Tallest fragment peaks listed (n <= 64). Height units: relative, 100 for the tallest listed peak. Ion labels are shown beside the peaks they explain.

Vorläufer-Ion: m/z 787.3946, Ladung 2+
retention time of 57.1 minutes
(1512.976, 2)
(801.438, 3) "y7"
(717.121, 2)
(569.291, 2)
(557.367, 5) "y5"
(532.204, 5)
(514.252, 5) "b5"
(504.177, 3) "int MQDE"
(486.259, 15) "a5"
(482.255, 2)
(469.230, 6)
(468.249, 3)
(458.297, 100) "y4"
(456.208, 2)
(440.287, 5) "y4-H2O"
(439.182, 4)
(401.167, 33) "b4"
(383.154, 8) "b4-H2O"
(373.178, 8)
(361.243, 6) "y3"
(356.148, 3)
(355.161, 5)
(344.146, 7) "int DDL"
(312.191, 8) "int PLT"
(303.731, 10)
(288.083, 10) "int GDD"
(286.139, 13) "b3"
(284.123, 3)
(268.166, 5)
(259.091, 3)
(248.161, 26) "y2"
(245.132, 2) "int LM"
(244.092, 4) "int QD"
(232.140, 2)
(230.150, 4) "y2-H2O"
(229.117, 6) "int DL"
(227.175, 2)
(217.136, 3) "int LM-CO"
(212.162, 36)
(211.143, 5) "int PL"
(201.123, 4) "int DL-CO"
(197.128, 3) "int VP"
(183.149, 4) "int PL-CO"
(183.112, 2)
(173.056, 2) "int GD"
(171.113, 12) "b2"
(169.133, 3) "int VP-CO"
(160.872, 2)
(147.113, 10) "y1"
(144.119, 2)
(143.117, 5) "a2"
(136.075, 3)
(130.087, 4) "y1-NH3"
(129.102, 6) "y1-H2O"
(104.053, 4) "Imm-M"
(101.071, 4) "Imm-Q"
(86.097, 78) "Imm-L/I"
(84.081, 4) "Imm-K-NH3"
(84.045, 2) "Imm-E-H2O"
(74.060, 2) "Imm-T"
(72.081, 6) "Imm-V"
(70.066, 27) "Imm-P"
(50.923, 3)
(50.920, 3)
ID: LGDDLMQDEVPLTK
Match probability: 99%
PTMs: none
Theoretical neutral mass: 1572.7705 Da
Precursor error: +2.6 ppm
Intensity explained: 79%
Bond coverage: 10 of 13
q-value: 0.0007
Protein: UTP--glucose-1-phosphate uridylyltransferase (galU, A0A3F3H6T5)
Organism: Fructobacillus tropaeoli
Cleavage: one end was not made by the enzyme
Order taken from the database: L1-G2, M6-Q7, D8-E9

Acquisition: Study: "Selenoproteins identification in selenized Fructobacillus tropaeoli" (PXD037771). The analysed material came from Fructobacillus tropaeoli. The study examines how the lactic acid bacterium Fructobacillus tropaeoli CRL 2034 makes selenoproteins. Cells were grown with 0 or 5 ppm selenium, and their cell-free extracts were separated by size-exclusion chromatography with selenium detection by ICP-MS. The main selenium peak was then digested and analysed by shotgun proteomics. Protein digestion was performed with trypsin. Fragment spectra were generated by HCD and measured on Q Exactive HF.